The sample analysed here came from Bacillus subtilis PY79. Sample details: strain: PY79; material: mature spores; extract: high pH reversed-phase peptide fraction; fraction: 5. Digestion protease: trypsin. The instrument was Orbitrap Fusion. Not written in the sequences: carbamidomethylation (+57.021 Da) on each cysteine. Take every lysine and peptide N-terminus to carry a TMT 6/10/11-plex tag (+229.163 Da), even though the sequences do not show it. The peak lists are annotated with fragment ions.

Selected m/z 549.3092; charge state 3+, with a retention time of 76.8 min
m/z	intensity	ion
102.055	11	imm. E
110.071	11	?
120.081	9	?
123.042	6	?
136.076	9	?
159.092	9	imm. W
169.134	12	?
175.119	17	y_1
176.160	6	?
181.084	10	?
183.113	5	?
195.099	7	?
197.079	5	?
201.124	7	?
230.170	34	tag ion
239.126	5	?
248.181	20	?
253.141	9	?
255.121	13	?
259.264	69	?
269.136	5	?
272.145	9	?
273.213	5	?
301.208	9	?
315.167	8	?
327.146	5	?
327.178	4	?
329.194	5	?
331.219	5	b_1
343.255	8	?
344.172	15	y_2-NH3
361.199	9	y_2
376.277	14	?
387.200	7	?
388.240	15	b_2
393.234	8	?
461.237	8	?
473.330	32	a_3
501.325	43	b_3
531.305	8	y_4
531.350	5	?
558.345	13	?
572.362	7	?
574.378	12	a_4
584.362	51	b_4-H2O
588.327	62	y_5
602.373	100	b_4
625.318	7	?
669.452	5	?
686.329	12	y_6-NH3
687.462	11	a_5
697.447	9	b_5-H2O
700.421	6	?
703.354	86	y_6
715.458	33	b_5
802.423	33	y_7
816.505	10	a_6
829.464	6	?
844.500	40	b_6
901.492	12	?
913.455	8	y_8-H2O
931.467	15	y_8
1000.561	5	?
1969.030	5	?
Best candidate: TGLTIEVDGGIWR (prob. 0.99)
Formula: C71[13C]4H121N18[15N]O22
Calculated mass: 1644.9038 Da
Precursor mass error: +1.2 ppm
Explained intensity: 65%
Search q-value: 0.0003
From protein: Elongation factor P (efp, P49778)